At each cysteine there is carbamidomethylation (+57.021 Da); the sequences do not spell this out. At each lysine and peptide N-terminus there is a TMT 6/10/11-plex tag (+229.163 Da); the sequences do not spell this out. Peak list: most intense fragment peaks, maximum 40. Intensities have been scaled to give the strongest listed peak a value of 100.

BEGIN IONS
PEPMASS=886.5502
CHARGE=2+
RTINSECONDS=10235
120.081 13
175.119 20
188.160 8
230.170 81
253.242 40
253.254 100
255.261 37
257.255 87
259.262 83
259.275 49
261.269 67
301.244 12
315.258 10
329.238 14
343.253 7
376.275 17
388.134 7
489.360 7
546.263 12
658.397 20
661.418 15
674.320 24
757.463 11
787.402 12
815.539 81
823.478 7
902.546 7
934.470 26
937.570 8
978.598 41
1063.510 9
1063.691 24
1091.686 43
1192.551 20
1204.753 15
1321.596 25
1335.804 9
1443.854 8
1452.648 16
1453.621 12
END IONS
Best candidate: VLSEVIENGLLK 0.90
Elemental formula: C75[13C]8H144N16[15N]2O23
Monoisotopic mass: 1771.0861 Da
Explained intensity: 16%
Bond coverage: 6 of 11
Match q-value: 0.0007
Observed mass: 1771.086 Da
Ion assignments:
ion	m/z
y1 +K	376.275
y2 +L	489.360
y6	902.546
y11	1443.854
b1 +V	329.238
b4 +LSE	658.397
b5 +V	757.463
a1	301.244
intact tag	230.170

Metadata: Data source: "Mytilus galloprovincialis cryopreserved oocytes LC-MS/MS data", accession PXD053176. In terms of species, the sample is from Mytilus galloprovincialis. Recorded for this sample: material: oocytes; multiplexed conditions: seawater control, DMSO 1.5 M, ethylene glycol 1.5 M, each cryoprotectant with flash freezing or monitored slow freezing; fraction: 5. The digesting enzyme was trypsin. Acquisition instrument: LTQ Orbitrap Elite.